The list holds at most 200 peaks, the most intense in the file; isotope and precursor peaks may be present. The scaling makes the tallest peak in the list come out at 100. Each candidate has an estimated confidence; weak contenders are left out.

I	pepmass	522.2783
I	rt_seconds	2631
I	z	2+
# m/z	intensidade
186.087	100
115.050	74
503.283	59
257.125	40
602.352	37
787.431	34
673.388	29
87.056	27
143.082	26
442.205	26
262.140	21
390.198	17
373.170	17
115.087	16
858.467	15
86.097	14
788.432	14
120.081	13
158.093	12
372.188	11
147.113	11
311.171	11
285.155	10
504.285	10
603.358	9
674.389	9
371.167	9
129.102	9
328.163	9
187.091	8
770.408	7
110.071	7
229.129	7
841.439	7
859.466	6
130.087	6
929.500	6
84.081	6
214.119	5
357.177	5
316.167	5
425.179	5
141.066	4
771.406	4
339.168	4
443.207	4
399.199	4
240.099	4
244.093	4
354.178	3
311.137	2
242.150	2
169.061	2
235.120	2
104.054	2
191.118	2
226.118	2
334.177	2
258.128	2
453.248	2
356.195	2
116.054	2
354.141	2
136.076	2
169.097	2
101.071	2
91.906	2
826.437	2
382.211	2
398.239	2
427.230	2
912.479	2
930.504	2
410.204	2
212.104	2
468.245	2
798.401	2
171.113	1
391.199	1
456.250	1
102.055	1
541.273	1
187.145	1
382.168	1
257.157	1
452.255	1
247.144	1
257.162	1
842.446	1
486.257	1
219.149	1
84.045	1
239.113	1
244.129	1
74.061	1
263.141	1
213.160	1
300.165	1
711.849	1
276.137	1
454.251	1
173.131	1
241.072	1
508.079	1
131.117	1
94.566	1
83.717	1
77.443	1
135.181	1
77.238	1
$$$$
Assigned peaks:
ion	m/z
y1 +K	147.11
y2 +D	262.14
y3 +Q	390.20
y4 +L	503.28
y5 +V	602.35
y6 +A	673.39
y7 +N	787.43
y8 +A	858.47
y9 +A	929.50
b1 +(+43.01)-A	115.05
b2 +A	186.09
b3 +A	257.13
b4 +N	371.17
b5 +A	442.21
b6 +V	541.27
y1-H2O	129.10
y1-NH3	130.09
y2-H2O	244.13
y3-H2O	372.19
y3-NH3	373.17
y4-NH3	486.26
y7-NH3	770.41
y8-NH3	841.44
y9-NH3	912.48
y9-H2O++	456.25
b3-H2O	239.11
b4-NH3	354.14
b5-NH3	425.18
a1	87.06
a2	158.09
a3	229.13
AA-CO internal	115.09
AA internal	143.08
AV internal	171.11
VL internal	213.16
LQ internal	242.15
QD internal	244.09
NAV internal	285.16
AANA internal	328.16
ANAV internal	356.20
LQD internal	357.18
NAVL internal	398.24
imm. Q-NH3	84.05
imm. K-NH3	84.08
imm. L/I	86.10
imm. Q	101.07
b1 M+1	116.05
b2 M+1	187.09
b3 M+1	258.13
y2 M+1	263.14
y3 M+1	391.20
b5 M+1	443.21
y4 M+1	504.29
y5 M+1	603.36
y6 M+1	674.39
y7-NH3 M+1	771.41
y7 M+1	788.43
y8-NH3 M+1	842.45
y8 M+1	859.47
y9 M+1	930.50
Peptide call: (+43.01)-AAANAVLQDK [0.99]
Calculated monoisotopic mass: 1042.5407 Da
Explained intensity: 87%
Taxon: Homo sapiens
Precursor neutral mass: 1042.542 Da
Stretches of unproven order: none

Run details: Sample origin: Homo sapiens. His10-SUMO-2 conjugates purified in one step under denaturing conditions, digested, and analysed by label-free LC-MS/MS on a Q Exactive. Sample details: strain: U2OS; treatment: untreated; time: 0 h; extract: His10-SUMO-2 conjugate purification (denaturing). The digest was prepared with trypsin. Fragmented using HCD.